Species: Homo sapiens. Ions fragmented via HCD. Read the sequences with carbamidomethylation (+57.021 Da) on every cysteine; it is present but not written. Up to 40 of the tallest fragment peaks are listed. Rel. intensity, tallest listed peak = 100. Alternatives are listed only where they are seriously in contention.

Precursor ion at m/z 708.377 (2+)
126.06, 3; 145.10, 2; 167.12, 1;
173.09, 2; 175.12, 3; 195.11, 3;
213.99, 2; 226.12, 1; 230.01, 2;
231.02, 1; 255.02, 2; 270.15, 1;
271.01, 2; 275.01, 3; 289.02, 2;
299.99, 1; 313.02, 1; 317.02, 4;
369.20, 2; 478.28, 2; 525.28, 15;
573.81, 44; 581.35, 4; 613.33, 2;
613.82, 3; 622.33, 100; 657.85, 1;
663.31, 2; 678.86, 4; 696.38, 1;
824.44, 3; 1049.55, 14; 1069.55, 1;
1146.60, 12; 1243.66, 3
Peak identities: y(1) at 175.12, y(3) at 369.20, y(5) at 581.35, y(6) at 696.38, y(7) at 824.44, y(9) at 1049.55, y(9)^2 at 525.28, y(10) at 1146.60, y(10)^2 at 573.81, y(11) at 1243.66, y(11)^2 at 622.33, y(12)^2 at 657.85, b(2) at 173.09, b(3) at 270.15, y(11)-18^2 at 613.33, y(11)-17^2 at 613.82, a(2) at 145.10, internal PP-28 at 167.12, internal PP at 195.11, internal PQ at 226.12, internal PPPQQD at 663.31
Ranked matches:
1) TAPPPQQDLVGHR, near certain
Backbone bonds with an ion: 9 of 12 | Protein match: SHC-transforming protein 4 (SHC4, Q6S5L8) | Measured neutral mass: 1414.739 Da